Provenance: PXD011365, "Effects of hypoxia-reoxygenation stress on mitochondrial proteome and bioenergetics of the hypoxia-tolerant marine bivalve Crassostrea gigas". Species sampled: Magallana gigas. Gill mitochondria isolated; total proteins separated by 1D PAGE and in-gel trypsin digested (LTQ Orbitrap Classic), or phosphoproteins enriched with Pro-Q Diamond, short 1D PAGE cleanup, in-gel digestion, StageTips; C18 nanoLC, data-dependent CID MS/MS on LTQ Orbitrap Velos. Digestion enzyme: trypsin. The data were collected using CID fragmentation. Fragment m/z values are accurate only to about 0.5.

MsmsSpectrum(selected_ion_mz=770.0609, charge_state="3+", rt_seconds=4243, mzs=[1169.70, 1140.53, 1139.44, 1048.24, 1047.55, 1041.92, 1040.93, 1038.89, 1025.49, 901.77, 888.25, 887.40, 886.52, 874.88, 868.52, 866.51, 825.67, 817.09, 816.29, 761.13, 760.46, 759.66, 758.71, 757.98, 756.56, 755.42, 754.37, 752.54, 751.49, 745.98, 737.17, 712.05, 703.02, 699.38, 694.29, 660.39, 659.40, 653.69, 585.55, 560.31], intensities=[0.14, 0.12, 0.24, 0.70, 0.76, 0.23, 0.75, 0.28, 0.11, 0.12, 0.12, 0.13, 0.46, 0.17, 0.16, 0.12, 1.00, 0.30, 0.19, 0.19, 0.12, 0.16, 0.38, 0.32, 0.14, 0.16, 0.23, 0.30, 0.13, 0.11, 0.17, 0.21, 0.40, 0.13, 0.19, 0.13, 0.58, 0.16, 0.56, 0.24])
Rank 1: TIFDKWM(ox)SNPSVNLVDANLK - 90%
Formula: C103H162N26O32S
Calculated mass: 2307.1569 Da
Precursor mass error: +1.7 ppm
Cleavages seen: 6 of 19
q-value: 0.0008
Precursor neutral mass: 2307.161 Da
Residues whose order the peaks leave open: T1-I2, F3-S8, P10-V12, N13-L14, D16-K20
Interpreted peaks:
mz,ion
560.31,y5
659.40,y6
886.52,y8
1169.70,y11
585.55,y11²⁺
1047.55,y18²⁺
1025.49,b8
1139.44,b9
712.05,b12²⁺
825.67,b14²⁺
874.88,b15²⁺
754.37,y7-H2O
868.52,y8-H2O
703.02,b12-H2O²⁺
660.39,y6 isotope
887.40,y8 isotope
1140.53,b9 isotope